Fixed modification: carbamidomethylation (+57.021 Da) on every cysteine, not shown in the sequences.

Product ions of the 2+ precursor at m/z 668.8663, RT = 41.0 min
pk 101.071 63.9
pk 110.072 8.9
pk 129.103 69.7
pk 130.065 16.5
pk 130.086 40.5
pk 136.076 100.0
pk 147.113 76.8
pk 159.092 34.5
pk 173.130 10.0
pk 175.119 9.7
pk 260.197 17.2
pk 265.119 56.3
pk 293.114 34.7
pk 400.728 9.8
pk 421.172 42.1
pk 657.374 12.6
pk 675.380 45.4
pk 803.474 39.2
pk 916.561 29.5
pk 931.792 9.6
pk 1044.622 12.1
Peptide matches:
1) YEQIKTQWLK | 99%
PTMs: none
Formula: C63H97N15O17
Calculated monoisotopic mass: 1335.7187 Da
Mass error: -0.5 ppm
Share of listed intensity explained: 91%
Bond coverage: 6 of 9
Neutral mass: 1335.718 Da
Fragment assignments:
imm Q	101.07
y1-18	129.10
y1-17	130.09
imm Y	136.08
y1	147.11
imm W	159.09
y2	260.20
a2	265.12
b2	293.11
b3	421.17
y5-18	657.37
y5	675.38
y6	803.47
y7	916.56
y8	1044.62

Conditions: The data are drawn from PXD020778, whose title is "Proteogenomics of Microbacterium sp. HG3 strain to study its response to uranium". Biological source: Microbacterium sp. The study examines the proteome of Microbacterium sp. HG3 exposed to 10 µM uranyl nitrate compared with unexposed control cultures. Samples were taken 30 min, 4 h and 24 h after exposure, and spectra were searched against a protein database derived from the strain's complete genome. Proteolysis: trypsin. The measurements were made on Q Exactive HF.